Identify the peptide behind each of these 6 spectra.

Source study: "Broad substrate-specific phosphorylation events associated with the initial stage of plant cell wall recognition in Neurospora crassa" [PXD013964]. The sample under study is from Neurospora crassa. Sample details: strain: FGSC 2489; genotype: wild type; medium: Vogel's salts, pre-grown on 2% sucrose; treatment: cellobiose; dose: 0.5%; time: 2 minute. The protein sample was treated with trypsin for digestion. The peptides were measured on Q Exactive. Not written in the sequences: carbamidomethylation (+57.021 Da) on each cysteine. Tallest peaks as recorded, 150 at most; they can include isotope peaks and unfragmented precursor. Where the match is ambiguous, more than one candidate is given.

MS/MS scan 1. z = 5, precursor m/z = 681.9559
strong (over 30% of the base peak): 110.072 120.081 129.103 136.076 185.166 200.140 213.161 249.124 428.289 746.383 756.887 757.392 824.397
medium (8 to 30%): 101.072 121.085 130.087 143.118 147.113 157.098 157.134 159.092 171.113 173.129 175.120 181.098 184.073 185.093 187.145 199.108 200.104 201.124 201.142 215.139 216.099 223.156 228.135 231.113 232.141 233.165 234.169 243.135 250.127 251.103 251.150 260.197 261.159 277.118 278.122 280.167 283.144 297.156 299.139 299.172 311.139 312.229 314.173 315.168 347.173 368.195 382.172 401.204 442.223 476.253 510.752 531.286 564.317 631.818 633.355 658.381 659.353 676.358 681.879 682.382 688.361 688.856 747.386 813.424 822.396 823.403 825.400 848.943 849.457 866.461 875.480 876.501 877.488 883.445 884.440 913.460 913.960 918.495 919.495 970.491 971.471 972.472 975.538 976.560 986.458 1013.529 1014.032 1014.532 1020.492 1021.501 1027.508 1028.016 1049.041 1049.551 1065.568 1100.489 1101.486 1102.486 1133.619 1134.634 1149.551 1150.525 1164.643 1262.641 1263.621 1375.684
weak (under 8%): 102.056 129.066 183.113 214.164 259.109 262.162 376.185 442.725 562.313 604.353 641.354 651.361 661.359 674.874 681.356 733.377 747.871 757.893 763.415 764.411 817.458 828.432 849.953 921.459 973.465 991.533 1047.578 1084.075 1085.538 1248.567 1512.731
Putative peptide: IVVAQFYSPSNTASLEAIHILEHHSQGIEGR at M+2, 0.90; IVVAQFYSPSN[+0.9840]TASLEAIHILEHHSQGIEGR at M+1, 0.05
Modified residues: none | Chemical formula: C151H235N43O47 | Calculated mass: 3402.7321 Da
Peak annotations (best match):
101.072 imm. Q
102.056 imm. E
110.072 imm. H
120.081 imm. F
121.085 imm. F iso1
136.076 imm. Y
143.118 internal VA-CO
157.098 internal SP-CO
171.113 internal VA
173.129 internal SL-CO
175.120 y1
181.098 y3 2+
183.113 internal SL-H2O
185.093 internal SP
185.166 a2
200.104 internal AQ
201.124 internal SL
213.161 b2
214.164 b2 iso1
215.139 internal LE-CO
216.099 internal NT
223.156 internal IH-CO
232.141 y2
243.135 internal LE
251.103 internal YS
251.150 internal IH
283.144 internal FY-CO
299.172 internal VAQ
311.139 internal FY
312.229 b3
314.173 internal LEA
347.173 internal AQF
401.204 internal ASLE
442.223 y8 2+
442.725 y8 2+ iso1
510.752 y9 2+
531.286 y5
631.818 y11 2+
658.381 b6
659.353 y6
688.361 y12 2+
733.377 y20 3+
746.383 y7
747.386 y7 iso1
747.871 y13-H2O 2+
756.887 y13 2+
757.392 y13 2+ iso1
757.893 y13 2+ iso2
813.424 y14 2+
848.943 y15 2+
883.445 y8
913.460 y16 2+
913.960 y16 2+ iso1
1013.529 y18 2+
1014.032 y18 2+ iso1
1014.532 y18 2+ iso2
1020.492 y9
1021.501 y9 iso1
1049.041 y19 2+
1049.551 y19 2+ iso1
1149.551 y10
1262.641 y11
1375.684 y12

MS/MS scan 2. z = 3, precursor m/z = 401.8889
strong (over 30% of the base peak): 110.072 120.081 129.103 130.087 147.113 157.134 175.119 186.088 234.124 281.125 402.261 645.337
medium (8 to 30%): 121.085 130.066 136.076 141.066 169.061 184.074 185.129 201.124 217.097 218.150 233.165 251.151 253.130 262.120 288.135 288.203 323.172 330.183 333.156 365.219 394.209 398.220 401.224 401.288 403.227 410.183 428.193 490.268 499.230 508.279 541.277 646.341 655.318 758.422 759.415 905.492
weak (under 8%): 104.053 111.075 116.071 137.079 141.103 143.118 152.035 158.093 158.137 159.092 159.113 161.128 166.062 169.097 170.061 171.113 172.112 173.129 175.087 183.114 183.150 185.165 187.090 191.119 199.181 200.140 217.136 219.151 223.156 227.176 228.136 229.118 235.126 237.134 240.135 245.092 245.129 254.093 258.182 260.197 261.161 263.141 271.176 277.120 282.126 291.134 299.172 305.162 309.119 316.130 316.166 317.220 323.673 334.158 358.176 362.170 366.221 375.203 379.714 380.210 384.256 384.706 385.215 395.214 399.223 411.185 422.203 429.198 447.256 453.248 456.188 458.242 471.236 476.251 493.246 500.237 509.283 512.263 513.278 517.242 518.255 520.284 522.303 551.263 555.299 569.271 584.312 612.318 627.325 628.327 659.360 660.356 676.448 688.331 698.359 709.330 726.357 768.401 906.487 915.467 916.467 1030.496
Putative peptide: LANFIHE[+14.0157]FAK, 0.90
Modified residues: methylation on E7 | Chemical formula: C58H86N14O14 | Calculated mass: 1202.6448 Da
Peak annotations:
110.072 imm. H
111.075 imm. H iso1
120.081 imm. F
121.085 imm. F iso1
129.103 y1-H2O
130.087 y1-NH3
147.113 y1
157.134 a2
158.093 internal AN-CO
158.137 a2 iso1
183.114 y3 2+
185.129 b2
186.088 internal AN
187.090 internal AN iso1
200.140 y2-H2O
201.124 y2-NH3
218.150 y2
219.151 y2 iso1
223.156 internal IH-CO
233.165 internal FI-CO
234.124 internal NF-CO
235.126 internal NF-CO iso1
251.151 internal IH
253.130 internal HE[+14.0157]-CO
261.161 internal FI
262.120 internal NF
263.141 internal E[+14.0157]F-CO
271.176 a3
281.125 internal HE[+14.0157]
282.126 internal HE[+14.0157] iso1
291.134 internal E[+14.0157]F
299.172 b3
323.172 y5 2+
323.673 y5 2+ iso1
333.156 internal ANF
334.158 internal ANF iso1
362.170 internal E[+14.0157]FA
365.219 y3
366.221 y3 iso1
375.203 internal NFI
379.714 y6 2+
394.209 internal IHE[+14.0157]
395.214 internal IHE[+14.0157] iso1
398.220 internal FIH
399.223 internal FIH iso1
410.183 internal HE[+14.0157]F-H2O
411.185 internal HE[+14.0157]F-H2O iso1
428.193 internal HE[+14.0157]F
429.198 internal HE[+14.0157]F iso1
453.248 y7 2+
490.268 y4-H2O
499.230 internal HE[+14.0157]FA
500.237 internal HE[+14.0157]FA iso1
508.279 y4
509.283 y4 iso1
512.263 internal NFIH
541.277 internal FIHE[+14.0157]
627.325 y5-H2O
628.327 y5-H2O iso1
645.337 y5
646.341 y5 iso1
758.422 y6
905.492 y7

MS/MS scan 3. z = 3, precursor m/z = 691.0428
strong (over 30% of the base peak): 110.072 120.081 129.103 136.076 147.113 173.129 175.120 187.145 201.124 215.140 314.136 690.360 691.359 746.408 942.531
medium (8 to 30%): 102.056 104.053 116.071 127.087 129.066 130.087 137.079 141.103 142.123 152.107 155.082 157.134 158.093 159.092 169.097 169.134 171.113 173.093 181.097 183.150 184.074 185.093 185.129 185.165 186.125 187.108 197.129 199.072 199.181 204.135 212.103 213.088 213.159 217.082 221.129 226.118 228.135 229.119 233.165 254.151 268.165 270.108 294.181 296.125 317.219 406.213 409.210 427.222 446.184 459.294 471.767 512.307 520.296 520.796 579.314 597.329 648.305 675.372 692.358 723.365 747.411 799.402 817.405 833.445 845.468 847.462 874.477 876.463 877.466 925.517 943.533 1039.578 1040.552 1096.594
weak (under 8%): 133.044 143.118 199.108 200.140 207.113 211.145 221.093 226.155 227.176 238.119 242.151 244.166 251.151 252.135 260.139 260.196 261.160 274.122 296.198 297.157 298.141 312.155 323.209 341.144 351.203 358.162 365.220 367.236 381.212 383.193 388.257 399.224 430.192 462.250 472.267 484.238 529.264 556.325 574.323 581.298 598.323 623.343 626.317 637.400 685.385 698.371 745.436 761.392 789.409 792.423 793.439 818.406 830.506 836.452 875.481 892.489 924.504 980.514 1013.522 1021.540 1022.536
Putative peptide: LTPDTLLGYGPPVATDAALGK at M+1, 0.99
Modified residues: none | Chemical formula: C94H152N22O30 | Calculated mass: 2069.1045 Da
Peak annotations:
129.103 y1-H2O
130.087 y1-NH3
136.076 imm. Y
137.079 imm. Y iso1
147.113 y1
186.125 y2-H2O
187.108 y2-NH3
187.145 a2
197.129 b2-H2O
204.135 y2
215.140 b2
242.151 internal ALG
252.135 internal GPP
268.165 internal PVA
294.181 b3-H2O
296.125 internal TPD-H2O
314.136 internal TPD
317.219 y3
351.203 internal GPPV
365.220 internal PPVA
388.257 y4
399.224 a4
409.210 b4-H2O
427.222 b4
459.294 y5
471.767 y10 2+
472.267 y10 2+ iso1
520.296 y11 2+
520.796 y11 2+ iso1
574.323 y6
581.298 internal PPVATD
597.329 internal PDTLLG
623.343 b6-H2O
675.372 y7
746.408 y8
747.411 y8 iso1
793.439 b8-H2O
845.468 y9
924.504 y10-H2O
942.531 y10
943.533 y10 iso1
1013.522 b10-H2O
1039.578 y11
1096.594 y12

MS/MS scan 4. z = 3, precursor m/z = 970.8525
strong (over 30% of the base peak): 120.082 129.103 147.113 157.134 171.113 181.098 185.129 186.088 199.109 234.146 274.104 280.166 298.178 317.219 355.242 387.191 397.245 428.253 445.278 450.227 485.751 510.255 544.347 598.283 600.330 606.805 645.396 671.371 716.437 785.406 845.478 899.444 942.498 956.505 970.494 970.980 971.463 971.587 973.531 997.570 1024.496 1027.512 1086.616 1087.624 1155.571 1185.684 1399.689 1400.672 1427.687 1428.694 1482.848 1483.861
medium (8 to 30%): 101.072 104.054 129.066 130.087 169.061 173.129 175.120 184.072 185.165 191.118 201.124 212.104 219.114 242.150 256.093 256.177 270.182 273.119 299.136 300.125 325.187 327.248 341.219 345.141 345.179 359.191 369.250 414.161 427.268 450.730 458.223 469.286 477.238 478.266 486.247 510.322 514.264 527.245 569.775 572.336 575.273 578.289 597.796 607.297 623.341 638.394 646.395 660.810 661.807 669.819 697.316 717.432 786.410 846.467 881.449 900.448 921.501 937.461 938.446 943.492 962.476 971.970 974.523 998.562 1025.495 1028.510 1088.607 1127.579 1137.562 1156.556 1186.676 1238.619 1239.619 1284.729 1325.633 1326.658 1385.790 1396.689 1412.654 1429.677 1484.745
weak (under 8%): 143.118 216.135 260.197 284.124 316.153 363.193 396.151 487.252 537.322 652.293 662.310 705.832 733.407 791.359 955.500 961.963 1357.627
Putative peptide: RVVGGMANNAGQGSGAPTVVLQEATVQGLK at M+1, 0.99
Modified residues: none | Chemical formula: C122H209N39O41S | Calculated mass: 2908.5189 Da
Peak annotations:
101.072 imm. Q
104.054 imm. M
129.066 internal AG
129.103 y1-H2O
130.087 y1-NH3
143.118 internal GL-CO
147.113 y1
171.113 internal GL
173.129 internal TV-CO
181.098 internal PT-H2O
186.088 internal AN
199.109 internal PT
201.124 internal TV
242.150 internal LQ
256.177 b2
260.197 y2
273.119 internal QGS
280.166 internal PTV-H2O
298.178 internal PTV
317.219 y3
327.248 a3
341.219 internal VLQ
355.242 b3
397.245 internal PTVV
427.268 y4-H2O
428.253 y4-NH3
445.278 y4
450.227 b9 2+
450.730 b9 2+ iso1
469.286 b5
477.238 b10-NH3 2+
478.266 y9-H2O 2+
485.751 b10 2+
514.264 b11 2+
544.347 y5
569.775 b12-NH3 2+
572.336 a6
578.289 b12 2+
597.796 b13-H2O 2+
598.283 b13-NH3 2+
600.330 b6
606.805 b13 2+
645.396 y6
646.395 y6 iso1
669.819 b15-H2O 2+
671.371 b7
705.832 b16-NH3 2+
716.437 y7
733.407 y14-NH3 2+
785.406 b8
786.410 b8 iso1
845.478 y8
881.449 b9-H2O
899.444 b9
900.448 b9 iso1
956.505 y9-NH3
973.531 y9
1027.512 b11
1028.510 b11 iso1
1086.616 y10
1087.624 y10 iso1
1127.579 a12
1137.562 b12-H2O
1155.571 b12
1185.684 y11
1284.729 y12
1385.790 y13
1399.689 a16
1427.687 b16
1428.694 b16 iso1
1482.848 y14
1483.861 y14 iso1

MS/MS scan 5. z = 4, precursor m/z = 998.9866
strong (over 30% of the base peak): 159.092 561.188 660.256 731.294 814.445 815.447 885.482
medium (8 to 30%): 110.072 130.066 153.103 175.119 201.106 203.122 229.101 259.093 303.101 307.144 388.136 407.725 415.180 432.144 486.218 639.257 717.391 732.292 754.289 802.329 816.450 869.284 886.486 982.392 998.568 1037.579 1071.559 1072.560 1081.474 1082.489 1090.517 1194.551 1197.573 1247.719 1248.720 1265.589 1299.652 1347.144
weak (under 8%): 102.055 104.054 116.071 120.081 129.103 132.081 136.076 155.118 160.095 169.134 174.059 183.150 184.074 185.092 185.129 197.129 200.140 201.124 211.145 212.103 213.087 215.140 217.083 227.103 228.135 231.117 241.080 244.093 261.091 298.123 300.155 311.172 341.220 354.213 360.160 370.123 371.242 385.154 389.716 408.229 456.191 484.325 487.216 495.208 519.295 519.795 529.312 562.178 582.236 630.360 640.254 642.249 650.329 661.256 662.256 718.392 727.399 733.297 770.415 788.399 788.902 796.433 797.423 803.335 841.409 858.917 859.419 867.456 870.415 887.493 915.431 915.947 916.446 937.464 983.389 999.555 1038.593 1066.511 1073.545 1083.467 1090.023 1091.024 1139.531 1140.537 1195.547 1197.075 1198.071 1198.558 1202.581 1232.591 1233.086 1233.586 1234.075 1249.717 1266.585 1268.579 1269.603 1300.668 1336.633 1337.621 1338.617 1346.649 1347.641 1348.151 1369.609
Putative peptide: VMEMALGHIGNDTPIHLSFDVDALDPMWAPSTGTPVR at M+2, 0.99
Modified residues: none | Chemical formula: C176H272N46O54S3 | Calculated mass: 3989.9114 Da
Peak annotations:
102.055 imm. E
104.054 imm. M
110.072 imm. H
120.081 imm. F
159.092 imm. W
160.095 imm. W iso1
169.134 internal PV-CO
175.119 y1
183.150 internal PI-CO
185.092 internal PS
185.129 internal AL
197.129 internal PV
201.106 internal PM-CO
201.124 internal LS
203.122 a2
211.145 internal PI
213.087 internal DP
217.083 internal DT
228.135 y4-NH3 2+
229.101 internal PM
231.117 b2
261.091 internal ME
300.155 internal DAL
354.213 y3-NH3
360.160 b3
371.242 y3
407.725 y8 2+
408.229 y8 2+ iso1
415.180 internal PMW
486.218 internal PMWA
529.312 y5
630.360 y6
650.329 y12 2+
717.391 y7
718.392 y7 iso1
796.433 y8-H2O
797.423 y8-NH3
814.445 y8
815.447 y8 iso1
816.450 y8 iso2
858.917 b16 2+
859.419 b16 2+ iso1
885.482 y9
886.486 y9 iso1
887.493 y9 iso2
1071.559 y10
1072.560 y10 iso1
1090.023 b20 2+
1090.517 b20 2+ iso1
1091.024 b20 2+ iso2
1197.075 b22 2+
1197.573 b22 2+ iso1
1198.071 b22 2+ iso2
1232.591 b23 2+
1233.086 b23 2+ iso1
1233.586 b23 2+ iso2
1268.579 b12
1299.652 y12
1346.649 b25 2+
1347.144 b25 2+ iso1
1347.641 b25 2+ iso2
1348.151 b25 2+ iso3

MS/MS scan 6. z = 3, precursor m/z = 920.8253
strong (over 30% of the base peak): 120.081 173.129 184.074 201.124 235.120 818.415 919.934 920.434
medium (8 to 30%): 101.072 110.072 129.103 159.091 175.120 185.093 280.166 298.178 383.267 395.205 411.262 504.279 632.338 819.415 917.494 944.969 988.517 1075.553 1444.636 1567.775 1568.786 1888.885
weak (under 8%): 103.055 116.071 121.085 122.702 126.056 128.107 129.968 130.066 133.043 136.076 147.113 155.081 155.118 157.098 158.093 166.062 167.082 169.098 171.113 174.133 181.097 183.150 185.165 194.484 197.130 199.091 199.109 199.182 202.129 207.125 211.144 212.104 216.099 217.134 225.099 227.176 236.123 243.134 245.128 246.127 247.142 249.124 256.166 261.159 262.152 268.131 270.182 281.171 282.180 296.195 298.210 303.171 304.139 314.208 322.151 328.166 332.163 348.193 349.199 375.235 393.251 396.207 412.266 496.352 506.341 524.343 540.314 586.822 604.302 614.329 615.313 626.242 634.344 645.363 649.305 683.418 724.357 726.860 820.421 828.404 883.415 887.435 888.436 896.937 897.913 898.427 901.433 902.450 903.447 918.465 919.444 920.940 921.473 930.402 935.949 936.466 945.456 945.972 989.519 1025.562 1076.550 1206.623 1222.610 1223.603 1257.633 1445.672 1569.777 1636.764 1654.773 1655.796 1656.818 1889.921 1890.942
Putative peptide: TVFPSLLLPHSPTFFSAVWQELSR at M+1, 0.99
Modified residues: none | Chemical formula: C132H195N31O34 | Calculated mass: 2758.4483 Da
Peak annotations:
101.072 imm. Q
110.072 imm. H
120.081 imm. F
121.085 imm. F iso1
157.098 internal PS-CO
158.093 y1-NH3
159.091 imm. W
167.082 internal PS-H2O
171.113 internal AV
173.129 a2
174.133 a2 iso1
175.120 y1
181.097 internal PT-H2O
183.150 internal LP-CO
185.093 internal PS
199.109 internal PT
199.182 internal LL-CO
201.124 b2
202.129 b2 iso1
207.125 internal PH-CO
211.144 internal LP
225.099 internal HS
227.176 internal LL
235.120 internal PH
236.123 internal PH iso1
243.134 internal EL
245.128 y2-NH3
247.142 internal VF
249.124 internal TF
262.152 y2
280.166 internal PSL-H2O
281.171 internal PSL-H2O iso1
296.195 internal SLL-H2O
298.178 internal PSL
304.139 internal PHS-H2O
314.208 internal SLL
322.151 internal PHS
332.163 internal FPS
348.193 b3
375.235 y3
411.262 internal PSLL
412.266 internal PSLL iso1
504.279 y4
524.343 internal PSLLL
614.329 y5-H2O
615.313 y5-NH3
632.338 y5
645.363 b6
726.860 y12-H2O 2+
818.415 y6
819.415 y6 iso1
820.421 y6 iso2
887.435 y15-H2O 2+
917.494 y7
935.949 y16-H2O 2+
936.466 y16-NH3 2+
944.969 y16 2+
988.517 y8
989.519 y8 iso1
1075.553 y9
1076.550 y9 iso1
1206.623 y21 2+
1222.610 y10
1223.603 y10 iso1
1567.775 y13
1568.786 y13 iso1
1569.777 y13 iso2